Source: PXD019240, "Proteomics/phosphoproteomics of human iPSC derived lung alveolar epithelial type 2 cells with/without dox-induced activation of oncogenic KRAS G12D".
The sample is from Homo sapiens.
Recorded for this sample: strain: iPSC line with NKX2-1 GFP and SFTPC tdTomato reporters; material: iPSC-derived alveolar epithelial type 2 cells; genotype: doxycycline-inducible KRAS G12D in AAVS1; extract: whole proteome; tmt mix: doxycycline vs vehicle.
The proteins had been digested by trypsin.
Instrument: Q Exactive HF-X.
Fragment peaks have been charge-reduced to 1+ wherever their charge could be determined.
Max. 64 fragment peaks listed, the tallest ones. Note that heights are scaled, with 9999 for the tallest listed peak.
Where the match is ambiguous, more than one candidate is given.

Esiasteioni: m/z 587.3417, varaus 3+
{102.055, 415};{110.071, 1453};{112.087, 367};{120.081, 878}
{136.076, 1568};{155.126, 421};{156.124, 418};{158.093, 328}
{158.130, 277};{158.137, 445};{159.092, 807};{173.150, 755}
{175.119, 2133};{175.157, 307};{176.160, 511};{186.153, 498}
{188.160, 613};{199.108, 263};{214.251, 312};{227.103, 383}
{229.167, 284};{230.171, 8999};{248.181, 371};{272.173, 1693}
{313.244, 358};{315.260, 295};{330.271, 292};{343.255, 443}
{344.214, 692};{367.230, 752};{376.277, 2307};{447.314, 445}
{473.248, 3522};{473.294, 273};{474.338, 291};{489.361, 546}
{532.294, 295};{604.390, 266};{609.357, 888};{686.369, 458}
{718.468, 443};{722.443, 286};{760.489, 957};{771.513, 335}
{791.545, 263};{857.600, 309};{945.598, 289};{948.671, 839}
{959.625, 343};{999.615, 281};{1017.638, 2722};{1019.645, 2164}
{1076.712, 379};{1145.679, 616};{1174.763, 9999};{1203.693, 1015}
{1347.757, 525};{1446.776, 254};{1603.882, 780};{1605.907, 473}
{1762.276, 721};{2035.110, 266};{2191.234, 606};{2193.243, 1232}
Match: [+229.1629]-HLELYDRDLK[+229.1629]
Probability correct: 0.90
Mods: a TMT 6/10/11-plex tag on the N-terminus and a TMT 6/10/11-plex tag on K10
Calculated monoisotopic mass: 1759.0034 Da
Precursor mass error: -0.1 ppm
Share of listed intensity explained: 30%
Cleavages seen: 7 of 9
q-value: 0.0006
Protein match: U3 small nucleolar RNA-associated protein 15 homolog (UTP15, Q8TED0)
Species: Homo sapiens
Neutral mass: 1759.003 Da
Assignments:
{102.055, 415} immonium E;{110.071, 1453} immonium H;{112.087, 367} immonium R-NH3;{120.081, 878} n/a
{136.076, 1568} immonium Y;{155.126, 421} n/a;{156.124, 418} n/a;{158.093, 328} n/a
{158.130, 277} n/a;{158.137, 445} n/a;{159.092, 807} n/a;{173.150, 755} n/a
{175.119, 2133} n/a;{175.157, 307} n/a;{176.160, 511} n/a;{186.153, 498} n/a
{188.160, 613} n/a;{199.108, 263} n/a;{214.251, 312} n/a;{227.103, 383} n/a
{229.167, 284} n/a;{230.171, 8999} intact tag;{248.181, 371} n/a;{272.173, 1693} n/a
{313.244, 358} n/a;{315.260, 295} n/a;{330.271, 292} n/a;{343.255, 443} n/a
{344.214, 692} n/a;{367.230, 752} b1;{376.277, 2307} y1;{447.314, 445} n/a
{473.248, 3522} n/a;{473.294, 273} n/a;{474.338, 291} n/a;{489.361, 546} y2
{532.294, 295} n/a;{604.390, 266} y3;{609.357, 888} b3;{686.369, 458} n/a
{718.468, 443} n/a;{722.443, 286} b4;{760.489, 957} y4;{771.513, 335} n/a
{791.545, 263} n/a;{857.600, 309} n/a;{945.598, 289} n/a;{948.671, 839} n/a
{959.625, 343} n/a;{999.615, 281} n/a;{1017.638, 2722} n/a;{1019.645, 2164} n/a
{1076.712, 379} n/a;{1145.679, 616} n/a;{1174.763, 9999} n/a;{1203.693, 1015} n/a
{1347.757, 525} n/a;{1446.776, 254} n/a;{1603.882, 780} n/a;{1605.907, 473} n/a
{1762.276, 721} n/a;{2035.110, 266} n/a;{2191.234, 606} n/a;{2193.243, 1232} n/a